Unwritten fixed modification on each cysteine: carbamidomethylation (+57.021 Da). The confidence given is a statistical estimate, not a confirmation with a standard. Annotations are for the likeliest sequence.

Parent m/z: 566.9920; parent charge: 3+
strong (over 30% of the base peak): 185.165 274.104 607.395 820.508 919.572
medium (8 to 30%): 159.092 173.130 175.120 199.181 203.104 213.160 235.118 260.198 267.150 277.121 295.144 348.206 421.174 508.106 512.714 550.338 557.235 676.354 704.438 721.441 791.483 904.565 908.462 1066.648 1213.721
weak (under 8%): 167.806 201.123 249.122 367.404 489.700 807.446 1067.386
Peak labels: internal-LS-CO = 173.130, a2 = 185.165, internal-LS = 201.123, b2 = 213.160, internal-PH = 235.118, internal-EF-CO = 249.122, y2 = 260.198, internal-FF-CO = 267.150, internal-SGE = 274.104, internal-EF = 277.121, internal-FF = 295.144, internal-PHL = 348.206, internal-SGEF = 421.174, y5 = 607.395, y6 = 721.441, y7 = 820.508, y8 = 919.572, y9 = 1066.648, y10 = 1213.721
Candidates, best first: {"VLSGEFFVVNPHLLK": 0.99}
Modifications: none; Elemental formula: C82H127N19O20; Precursor error: +2.2 ppm; Share of listed intensity explained: 71%; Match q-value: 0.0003; Precursor neutral mass: 1697.954 Da

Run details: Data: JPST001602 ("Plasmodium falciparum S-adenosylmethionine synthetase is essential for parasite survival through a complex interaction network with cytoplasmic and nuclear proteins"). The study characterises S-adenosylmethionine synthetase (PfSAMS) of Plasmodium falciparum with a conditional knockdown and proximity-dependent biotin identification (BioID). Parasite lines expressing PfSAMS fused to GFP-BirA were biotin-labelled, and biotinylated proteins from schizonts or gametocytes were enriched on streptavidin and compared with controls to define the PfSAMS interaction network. Conditions of this sample: organism: Plasmodium falciparum; strain: NF54; extract: streptavidin pull-down of biotinylated proteins; method: nanoLC-MS/MS Orbitrap Exploris 480 DDA positive mode. Proteins were proteolysed with trypsin. Fragmentation method: HCD.